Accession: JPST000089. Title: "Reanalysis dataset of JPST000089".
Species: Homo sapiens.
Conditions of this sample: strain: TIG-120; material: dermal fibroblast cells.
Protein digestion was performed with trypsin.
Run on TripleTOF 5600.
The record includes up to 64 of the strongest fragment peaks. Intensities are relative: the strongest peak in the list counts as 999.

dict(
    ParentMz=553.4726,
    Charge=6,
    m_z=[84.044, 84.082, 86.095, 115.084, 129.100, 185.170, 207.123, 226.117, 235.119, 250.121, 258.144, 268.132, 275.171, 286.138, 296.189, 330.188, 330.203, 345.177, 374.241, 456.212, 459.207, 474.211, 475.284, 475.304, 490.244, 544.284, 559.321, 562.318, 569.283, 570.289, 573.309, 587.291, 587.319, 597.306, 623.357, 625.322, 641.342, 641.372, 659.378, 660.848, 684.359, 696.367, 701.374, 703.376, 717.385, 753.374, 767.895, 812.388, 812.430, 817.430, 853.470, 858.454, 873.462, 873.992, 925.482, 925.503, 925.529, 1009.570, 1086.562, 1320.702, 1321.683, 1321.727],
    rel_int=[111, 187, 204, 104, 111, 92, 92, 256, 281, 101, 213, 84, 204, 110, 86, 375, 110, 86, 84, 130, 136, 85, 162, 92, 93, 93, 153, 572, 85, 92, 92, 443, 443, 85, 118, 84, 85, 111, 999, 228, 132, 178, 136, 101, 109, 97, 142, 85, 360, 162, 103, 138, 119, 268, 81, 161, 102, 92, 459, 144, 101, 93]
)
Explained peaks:
mz,ion
275.171,y2
374.241,y3
475.284,y4
562.318,y5
659.378,y6
330.188,y6^2
873.462,y8
345.177,b3
474.211,b4
684.359,b6
812.430,b7
925.503,b8
853.470,b23^3
258.144,y2-17
641.372,y6-18
456.212,b4-18
569.283,b5-18
1320.702,b24-17^2
207.123,int(PH-28)
226.117,int(PQ)
235.119,int(PH)
268.132,int(PST-18)
286.138,int(PST)
459.207,int(TDEL)
84.044,immonium E-18
84.082,immonium K-17
86.095,immonium L/I
Proposed sequence: KTDELPQLVTLPHPNLHGPEILDVPSTVQK [90%]
Mods: none; Formula: C149H243N39O46; Monoisotopic mass: 3314.7874 Da; Intensity explained: 53%; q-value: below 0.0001; Source protein: Fibronectin (FN1, P02751); Position in protein: 2081-2110; Taxon: Homo sapiens; Precursor neutral mass: 3314.792 Da